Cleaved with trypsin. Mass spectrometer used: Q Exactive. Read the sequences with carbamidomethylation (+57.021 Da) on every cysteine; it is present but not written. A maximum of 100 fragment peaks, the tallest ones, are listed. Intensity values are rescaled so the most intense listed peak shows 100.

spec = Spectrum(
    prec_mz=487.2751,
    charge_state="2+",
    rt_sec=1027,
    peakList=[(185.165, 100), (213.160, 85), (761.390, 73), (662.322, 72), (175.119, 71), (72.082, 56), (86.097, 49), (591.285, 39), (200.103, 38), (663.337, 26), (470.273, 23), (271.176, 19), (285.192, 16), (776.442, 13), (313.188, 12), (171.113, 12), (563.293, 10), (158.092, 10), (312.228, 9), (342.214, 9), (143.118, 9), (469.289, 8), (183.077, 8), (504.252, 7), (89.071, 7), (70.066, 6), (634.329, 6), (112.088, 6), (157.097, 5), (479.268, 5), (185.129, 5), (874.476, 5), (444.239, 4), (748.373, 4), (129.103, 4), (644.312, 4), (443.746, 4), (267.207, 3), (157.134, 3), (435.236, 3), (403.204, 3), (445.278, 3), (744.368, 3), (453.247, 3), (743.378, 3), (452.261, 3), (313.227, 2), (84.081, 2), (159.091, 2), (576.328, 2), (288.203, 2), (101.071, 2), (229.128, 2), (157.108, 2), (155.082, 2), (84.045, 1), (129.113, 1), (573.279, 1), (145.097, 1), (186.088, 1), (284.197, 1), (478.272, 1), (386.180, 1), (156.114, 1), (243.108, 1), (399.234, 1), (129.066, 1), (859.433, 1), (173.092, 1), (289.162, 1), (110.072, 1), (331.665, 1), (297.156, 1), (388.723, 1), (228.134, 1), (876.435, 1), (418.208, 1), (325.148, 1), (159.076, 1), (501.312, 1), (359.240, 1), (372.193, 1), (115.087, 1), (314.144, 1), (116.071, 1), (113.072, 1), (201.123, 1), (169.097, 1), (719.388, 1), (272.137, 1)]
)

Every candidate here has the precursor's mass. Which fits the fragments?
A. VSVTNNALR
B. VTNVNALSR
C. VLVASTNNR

Chosen: C (VLVASTNNR). In terms of matched b and y ions, the counts are 4 for A, 3 for B and 11 for C.

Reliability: 99%
Explained peaks: 185.17: a2; 213.16: b2; 761.39: y7; 662.32: y6; 175.12: y1; 72.08: imm. V; 86.10: imm. L/I; 591.29: y5; 171.11: int VA; 158.09: y1-NH3; 312.23: b3; 143.12: int VA-CO; 504.25: y4; 112.09: imm. R-NH3; 874.48: y8; 644.31: y6-H2O; 403.20: y3; 744.37: y7-NH3; 743.38: y7-H2O; 157.11: y1-H2O; 129.11: imm. R; 573.28: y5-H2O; 284.20: int LVA; 478.27: precursor-H2O(2+); 386.18: y3-NH3; 289.16: y2; 331.67: y6(2+); 159.08: int AS; 372.19: y7-H2O(2+); 272.14: y2-NH3
Likely co-fragmented peptide: VGANAGAPYR/2 at m/z 488.25, with 157.10: b2; 228.13: b3; 435.24: y3; 563.29: y5; 634.33: y6; 748.37: y7; 876.44: y9